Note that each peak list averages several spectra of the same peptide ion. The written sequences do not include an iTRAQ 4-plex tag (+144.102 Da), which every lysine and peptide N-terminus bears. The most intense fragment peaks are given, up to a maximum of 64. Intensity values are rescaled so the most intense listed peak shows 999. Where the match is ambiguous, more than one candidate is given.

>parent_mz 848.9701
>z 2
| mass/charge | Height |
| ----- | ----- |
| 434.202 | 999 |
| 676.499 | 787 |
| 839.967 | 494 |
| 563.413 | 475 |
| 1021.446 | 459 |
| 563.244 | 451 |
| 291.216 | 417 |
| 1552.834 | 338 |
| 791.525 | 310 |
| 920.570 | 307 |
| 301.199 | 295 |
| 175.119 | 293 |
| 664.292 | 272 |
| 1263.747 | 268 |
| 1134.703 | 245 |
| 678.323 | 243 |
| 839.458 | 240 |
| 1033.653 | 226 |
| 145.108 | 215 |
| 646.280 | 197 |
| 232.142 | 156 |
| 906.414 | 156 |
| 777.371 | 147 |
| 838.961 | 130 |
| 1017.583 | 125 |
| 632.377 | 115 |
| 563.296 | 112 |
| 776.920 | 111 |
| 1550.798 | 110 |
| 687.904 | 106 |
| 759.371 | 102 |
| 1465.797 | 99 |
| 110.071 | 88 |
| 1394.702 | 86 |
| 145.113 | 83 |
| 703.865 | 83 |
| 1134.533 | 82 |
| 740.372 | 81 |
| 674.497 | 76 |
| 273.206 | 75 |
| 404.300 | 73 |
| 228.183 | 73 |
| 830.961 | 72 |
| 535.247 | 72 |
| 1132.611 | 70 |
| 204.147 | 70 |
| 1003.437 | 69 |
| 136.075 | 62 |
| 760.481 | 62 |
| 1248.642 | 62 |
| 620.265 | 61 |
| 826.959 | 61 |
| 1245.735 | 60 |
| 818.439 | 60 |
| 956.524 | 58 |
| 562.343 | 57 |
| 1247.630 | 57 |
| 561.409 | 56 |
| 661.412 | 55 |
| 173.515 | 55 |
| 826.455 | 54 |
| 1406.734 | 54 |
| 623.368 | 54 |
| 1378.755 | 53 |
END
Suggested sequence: SSDETLEDIKK
Estimated confidence: 99%
Chemical formula: C64[13C]9H125N16[15N]3O26; Calculated monoisotopic mass: 1695.9256 Da; Stretches of unproven order: none
Ions assigned: 434.202 is b3 | 676.499 is y3 | 839.967 is precursor-H2O++ | 563.413 is y2 | 1021.446 is b8 | 563.244 is b4 | 291.216 is y1 | 791.525 is y4 | 920.570 is y5 | 664.292 is b5 | 1263.747 is y8 | 1134.703 is y7 | 1033.653 is y6 | 145.108 is intact tag | 646.280 is b5-H2O | 232.142 is b1 | 906.414 is b7 | 777.371 is b6 | 632.377 is y8++ | 759.371 is b6-H2O | 1465.797 is y10 | 703.865 is b10++ | 1134.533 is b9 | 273.206 is y1-H2O | 535.247 is a4 | 204.147 is a1 | 1003.437 is b8-H2O | 1245.735 is y8-H2O | 1406.734 is b10 | 623.368 is y8-H2O++ | 1378.755 is y9

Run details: The material is from Plasmodium falciparum. Fragmentation type: HCD.